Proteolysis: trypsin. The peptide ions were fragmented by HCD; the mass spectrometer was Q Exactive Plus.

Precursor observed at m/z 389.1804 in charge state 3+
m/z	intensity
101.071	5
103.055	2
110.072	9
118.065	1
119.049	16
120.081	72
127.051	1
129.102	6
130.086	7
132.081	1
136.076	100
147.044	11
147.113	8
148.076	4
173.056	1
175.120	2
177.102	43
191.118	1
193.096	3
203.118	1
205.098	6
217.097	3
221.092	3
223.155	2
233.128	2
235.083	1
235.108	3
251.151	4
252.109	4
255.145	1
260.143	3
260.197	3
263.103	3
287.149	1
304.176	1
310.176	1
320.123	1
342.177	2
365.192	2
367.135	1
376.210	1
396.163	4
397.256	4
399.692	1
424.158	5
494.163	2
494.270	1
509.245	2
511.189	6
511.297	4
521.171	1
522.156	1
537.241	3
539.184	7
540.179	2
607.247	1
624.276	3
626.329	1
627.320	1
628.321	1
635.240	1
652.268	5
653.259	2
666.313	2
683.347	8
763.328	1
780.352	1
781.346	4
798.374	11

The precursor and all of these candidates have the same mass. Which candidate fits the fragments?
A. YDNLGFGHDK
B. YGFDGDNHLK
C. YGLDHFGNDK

YGFDGDNHLK, choice B. Matched b and y ion counts: 1 for A, 10 for B and 2 for C.

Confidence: 99%
Marked peaks:
110.072 → immonium H
120.081 → immonium F
129.102 → y1-H2O
130.086 → y1-NH3
136.076 → immonium Y
147.113 → y1
173.056 → DG internal
177.102 → GF-CO internal
193.096 → a2
205.098 → GF internal
221.092 → b2
223.155 → HL-CO internal
235.108 → FD-CO internal
251.151 → HL internal
252.109 → NH internal
260.197 → y2
263.103 → FD internal
320.123 → GFD internal
342.177 → y6^2
365.192 → NHL internal
367.135 → DNH internal
397.256 → y3
399.692 → y7^2
424.158 → GDNH internal
494.270 → y4-NH3
511.297 → y4
626.329 → y5
666.313 → y6-NH3
683.347 → y6
781.346 → y7-NH3
798.374 → y7